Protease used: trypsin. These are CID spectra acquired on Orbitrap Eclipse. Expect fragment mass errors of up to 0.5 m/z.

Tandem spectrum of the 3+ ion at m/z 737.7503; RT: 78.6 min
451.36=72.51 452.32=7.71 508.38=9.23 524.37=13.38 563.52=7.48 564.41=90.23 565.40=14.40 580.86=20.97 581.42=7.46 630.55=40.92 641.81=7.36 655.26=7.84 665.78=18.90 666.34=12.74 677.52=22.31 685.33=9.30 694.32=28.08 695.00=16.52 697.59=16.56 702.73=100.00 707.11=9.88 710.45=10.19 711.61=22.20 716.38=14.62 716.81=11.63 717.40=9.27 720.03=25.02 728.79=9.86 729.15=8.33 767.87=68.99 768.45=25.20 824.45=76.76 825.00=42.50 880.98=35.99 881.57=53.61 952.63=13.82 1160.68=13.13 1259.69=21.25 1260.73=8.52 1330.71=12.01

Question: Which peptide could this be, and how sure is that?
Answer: {"[+304.2071]-YSNTNYIVAGM[+15.9949]IIK[+304.2071]": "99%"}

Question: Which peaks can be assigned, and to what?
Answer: 451.36 (y1 +K[+304.2071]) | 564.41 (y2 +I) | 677.52 (y3 +I) | 881.57 (y5 +GM[+15.9949]) | 952.63 (y6 +A) | 524.37 (b6++) | 1160.68 (b7 +I) | 580.86 (b7++) | 1259.69 (b8 +V) | 630.55 (b8++) | 1330.71 (b9 +A) | 665.78 (b9++) | 694.32 (b10++ +G) | 767.87 (b11++ +M[+15.9949]) | 880.98 (b13++ +II) | 685.33 (b10-H2O++) | 824.45 (b12++ or y4) | 452.32 (y1 iso1) | 565.40 (y2 iso1) | 1260.73 (b8 iso1)

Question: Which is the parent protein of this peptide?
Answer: D-alanyl-D-alanine carboxypeptidase (KY5_2768c, A0A291Q8D9), residues 203 to 216 (shared; other genes: 1).

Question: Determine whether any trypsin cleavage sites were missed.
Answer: None were missed.

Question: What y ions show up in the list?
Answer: y1, y2, y3, y5 and y6.

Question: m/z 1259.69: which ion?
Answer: m/z 1259.69: b8, the first 8 residues (YSNTNYIV), charge 1+.